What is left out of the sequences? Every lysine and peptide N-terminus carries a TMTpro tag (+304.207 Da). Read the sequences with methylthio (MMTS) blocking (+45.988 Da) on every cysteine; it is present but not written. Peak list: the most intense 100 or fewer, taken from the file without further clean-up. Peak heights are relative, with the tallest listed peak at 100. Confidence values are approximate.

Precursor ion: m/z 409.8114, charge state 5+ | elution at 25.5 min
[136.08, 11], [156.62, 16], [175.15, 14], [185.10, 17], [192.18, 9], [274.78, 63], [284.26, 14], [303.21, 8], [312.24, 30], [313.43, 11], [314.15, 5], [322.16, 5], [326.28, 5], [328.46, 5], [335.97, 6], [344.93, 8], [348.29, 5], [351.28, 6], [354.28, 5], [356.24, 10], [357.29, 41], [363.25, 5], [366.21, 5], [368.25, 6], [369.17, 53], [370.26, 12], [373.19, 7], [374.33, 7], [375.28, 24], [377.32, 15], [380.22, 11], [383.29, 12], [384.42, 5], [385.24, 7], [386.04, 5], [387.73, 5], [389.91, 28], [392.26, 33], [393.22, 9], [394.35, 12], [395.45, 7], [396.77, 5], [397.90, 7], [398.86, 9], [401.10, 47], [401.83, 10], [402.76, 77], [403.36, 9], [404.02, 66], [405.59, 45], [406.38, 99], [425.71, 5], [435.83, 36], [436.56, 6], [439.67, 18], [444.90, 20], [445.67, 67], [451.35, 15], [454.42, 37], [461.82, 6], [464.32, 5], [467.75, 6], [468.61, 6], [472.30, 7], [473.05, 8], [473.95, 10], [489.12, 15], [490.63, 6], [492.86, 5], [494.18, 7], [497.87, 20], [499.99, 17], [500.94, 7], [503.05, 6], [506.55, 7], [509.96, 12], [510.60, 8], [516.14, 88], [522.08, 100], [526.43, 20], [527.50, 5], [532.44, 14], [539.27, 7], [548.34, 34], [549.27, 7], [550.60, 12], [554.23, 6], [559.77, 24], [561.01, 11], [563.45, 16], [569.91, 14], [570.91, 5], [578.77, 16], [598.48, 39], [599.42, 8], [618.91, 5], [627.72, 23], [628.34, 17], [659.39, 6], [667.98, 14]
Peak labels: 175.15 y_1, 312.24 y_2, 369.17 y_3, 539.27 y_5, 357.29 y_7++, 389.91 b_4++, 598.48 b_9++, 522.08 b_13+++, 454.42 y_9++ or b_5++, 497.87 y_10++ or b_6++, 526.43 y_11++ or b_7++, 569.91 y_12++ or b_8++, 406.38 prec-H2O^5, 136.08 immonium Y, 370.26 y_3 13C
Best candidate: RGPYESGSGHSSGLGHR [0.95]
Modified residues: only the fixed ones | Molecular formula: C79[13C]7H134N28[15N]2O28 | Precursor error: +2.3 ppm | Intensity explained: 29% | Bond coverage: 8 of 16 | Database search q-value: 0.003 | Protein match: Hornerin (HRNR, Q86YZ3) | Species: Homo sapiens | Precursor neutral mass: 2044.021 Da | Specificity: one end was not made by the enzyme | Order not shown by the fragments: R1-Y4, E5-G9

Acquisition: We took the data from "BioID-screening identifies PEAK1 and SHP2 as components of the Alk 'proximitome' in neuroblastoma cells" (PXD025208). The analysed material came from Homo sapiens. Conditions of this sample: strain: neuroblastoma cell line expressing inducible ALK-BirA*; material: cells; extract: streptavidin pull-down of biotinylated proteins. The digest was prepared with trypsin. Instrument = Orbitrap Fusion Lumos; fragmentation = CID. Low-resolution MS/MS; allow 0.5 m/z on fragment masses.